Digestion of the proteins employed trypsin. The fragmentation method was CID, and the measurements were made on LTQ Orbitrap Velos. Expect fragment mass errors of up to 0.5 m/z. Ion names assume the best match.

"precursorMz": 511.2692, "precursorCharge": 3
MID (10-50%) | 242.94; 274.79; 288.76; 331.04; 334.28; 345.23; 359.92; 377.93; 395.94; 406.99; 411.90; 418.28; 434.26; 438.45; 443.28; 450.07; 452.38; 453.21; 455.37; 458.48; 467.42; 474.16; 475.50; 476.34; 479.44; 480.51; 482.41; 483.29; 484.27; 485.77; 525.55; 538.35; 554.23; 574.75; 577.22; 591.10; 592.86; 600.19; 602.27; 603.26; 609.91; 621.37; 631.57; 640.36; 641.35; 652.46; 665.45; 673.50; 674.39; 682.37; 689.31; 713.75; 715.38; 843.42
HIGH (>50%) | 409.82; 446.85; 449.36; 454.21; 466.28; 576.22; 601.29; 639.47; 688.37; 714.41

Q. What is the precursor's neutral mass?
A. 1530.786 Da, calculated as (m/z − 1.00728) × 3.

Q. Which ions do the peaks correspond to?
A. y3 +WSR[Label:13C(6)] 454.21; y4 +F 601.29; y5 +L 714.41; y6 +E 843.42; b4 576.22; b4++ 288.76; b5++ +L 345.23; b6++ +E 409.82; b7++ +L 466.28; y3 13C 455.37; b4 13C 577.22; y4 13C 602.27; y5 13C 715.38

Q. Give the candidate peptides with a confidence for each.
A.
  M[Oxidation]R[Label:13C(6)]EHLELFWSR[Label:13C(6)]	99%